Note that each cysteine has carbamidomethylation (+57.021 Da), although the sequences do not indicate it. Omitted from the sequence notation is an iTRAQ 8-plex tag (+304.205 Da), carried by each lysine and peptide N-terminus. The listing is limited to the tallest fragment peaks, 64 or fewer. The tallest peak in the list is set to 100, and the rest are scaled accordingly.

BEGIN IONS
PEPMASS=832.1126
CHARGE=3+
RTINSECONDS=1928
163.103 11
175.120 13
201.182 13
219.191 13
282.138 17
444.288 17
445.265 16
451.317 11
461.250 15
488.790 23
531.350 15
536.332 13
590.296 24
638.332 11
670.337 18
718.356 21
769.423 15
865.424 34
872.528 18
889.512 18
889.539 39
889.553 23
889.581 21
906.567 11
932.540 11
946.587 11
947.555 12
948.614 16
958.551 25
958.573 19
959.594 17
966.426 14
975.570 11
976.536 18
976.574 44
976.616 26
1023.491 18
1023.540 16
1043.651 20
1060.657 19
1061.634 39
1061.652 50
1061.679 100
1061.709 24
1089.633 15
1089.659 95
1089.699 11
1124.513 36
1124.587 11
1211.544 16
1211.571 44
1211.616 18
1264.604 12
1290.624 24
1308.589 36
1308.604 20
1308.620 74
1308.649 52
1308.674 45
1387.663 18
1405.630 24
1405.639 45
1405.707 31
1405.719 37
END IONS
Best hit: RLLSDSLPPSTGTFQEAQSR
ID confidence: confident, 99%
Modifications: only the fixed ones; Molecular formula: C100[13C]7H176N31[15N]O36; Precursor error: +1.2 ppm; Bond coverage: 11 of 19; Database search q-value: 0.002; Protein: Talin 1 (TLN1, A0ABI7X3Y4); Protein's organism: Felis catus; Neutral mass: 2493.316 Da
Marked peaks:
- 175.120: y1
- 461.250: y4
- 488.790: b6++
- 536.332: b7-H2O++
- 590.296: y5
- 718.356: y6
- 865.424: y7
- 872.528: b5-NH3
- 889.539: b5
- 958.573: b6-H2O
- 976.574: b6
- 1023.491: y9
- 1089.659: b7
- 1211.571: y11
- 1290.624: y12-H2O
- 1308.620: y12
- 1387.663: y13-H2O

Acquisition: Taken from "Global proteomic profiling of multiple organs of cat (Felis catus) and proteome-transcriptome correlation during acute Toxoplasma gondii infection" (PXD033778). Derived from Felis catus. Sample conditions: time: 7 days post-infection. Protease used: trypsin. The instrument was TripleTOF 5600.